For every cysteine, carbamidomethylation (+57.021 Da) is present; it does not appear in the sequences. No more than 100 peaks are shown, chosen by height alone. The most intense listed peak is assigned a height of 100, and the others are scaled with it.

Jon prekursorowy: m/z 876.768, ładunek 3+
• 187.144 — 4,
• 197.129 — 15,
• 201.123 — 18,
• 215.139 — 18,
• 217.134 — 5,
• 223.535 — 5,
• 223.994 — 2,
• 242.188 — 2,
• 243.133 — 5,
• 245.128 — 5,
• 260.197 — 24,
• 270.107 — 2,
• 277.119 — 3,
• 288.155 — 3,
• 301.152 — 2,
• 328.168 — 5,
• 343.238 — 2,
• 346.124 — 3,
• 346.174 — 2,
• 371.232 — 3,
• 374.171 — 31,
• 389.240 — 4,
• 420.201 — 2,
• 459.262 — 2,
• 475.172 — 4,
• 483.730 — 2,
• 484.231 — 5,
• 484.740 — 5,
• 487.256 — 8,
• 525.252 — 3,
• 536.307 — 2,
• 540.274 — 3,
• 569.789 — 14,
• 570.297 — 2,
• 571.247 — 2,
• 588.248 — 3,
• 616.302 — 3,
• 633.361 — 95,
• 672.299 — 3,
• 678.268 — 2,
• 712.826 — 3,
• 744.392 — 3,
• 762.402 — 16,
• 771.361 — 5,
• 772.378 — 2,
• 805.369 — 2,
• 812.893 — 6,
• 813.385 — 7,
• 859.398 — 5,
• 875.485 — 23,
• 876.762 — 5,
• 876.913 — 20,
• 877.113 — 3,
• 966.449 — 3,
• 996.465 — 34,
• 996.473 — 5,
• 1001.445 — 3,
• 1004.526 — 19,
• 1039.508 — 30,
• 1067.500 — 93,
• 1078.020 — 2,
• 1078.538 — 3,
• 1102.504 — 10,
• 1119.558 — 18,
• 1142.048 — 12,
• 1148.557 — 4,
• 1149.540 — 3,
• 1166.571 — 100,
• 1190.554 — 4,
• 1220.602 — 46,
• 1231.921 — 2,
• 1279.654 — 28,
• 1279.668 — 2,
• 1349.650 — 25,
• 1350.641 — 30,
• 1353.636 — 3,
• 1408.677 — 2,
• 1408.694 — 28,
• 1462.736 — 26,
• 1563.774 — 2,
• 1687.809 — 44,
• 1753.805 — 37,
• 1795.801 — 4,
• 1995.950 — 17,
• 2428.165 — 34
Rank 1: SISWNDRHAVIETDELEPFEIK - confident
PTMs: none | Formula: C117H178N30O39 | Intensity explained: 73% | Bonds covered: 16 of 21 | Taxon: Nitrososphaera viennensis | Stretches of unproven order: S1-I2, W4-R7, I21-K22
Assignments:
201.12,b2
215.14,IE-CO internal
217.13,PF-CO internal
242.19,y2-H2O
243.13,IE internal
245.13,PF internal
260.20,y2
277.12,FE internal
288.16,b3
346.12,ETD internal
371.23,y3-H2O
374.17,EPF internal
389.24,y3
487.26,LEPF internal
525.25,b9-H2O^2+
536.31,y4
571.25,b5-NH3
633.36,y5
744.39,y6-H2O
762.40,y6
812.89,b14^2+
859.40,b7
996.47,b8
1004.53,y8
1039.51,a9
1067.50,b9
1119.56,y9
1148.56,b10-H2O
1149.54,b10-NH3
1166.57,b10
1220.60,y10
1279.65,b11
1349.65,y11
1408.69,b12
1462.74,y12
1753.81,b15
1995.95,b17
2428.17,y20

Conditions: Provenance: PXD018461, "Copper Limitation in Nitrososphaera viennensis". The biological source of the sample is Nitrososphaera viennensis EN76. The sample: strain: EN76; material: cells; treatment: copper limitation (TETA chelator); time: 13 days; extract: TRIzol protein extract. The protease used was trypsin. MS used: Q Exactive Plus. Fragment peaks have been charge-reduced to 1+ wherever their charge could be determined.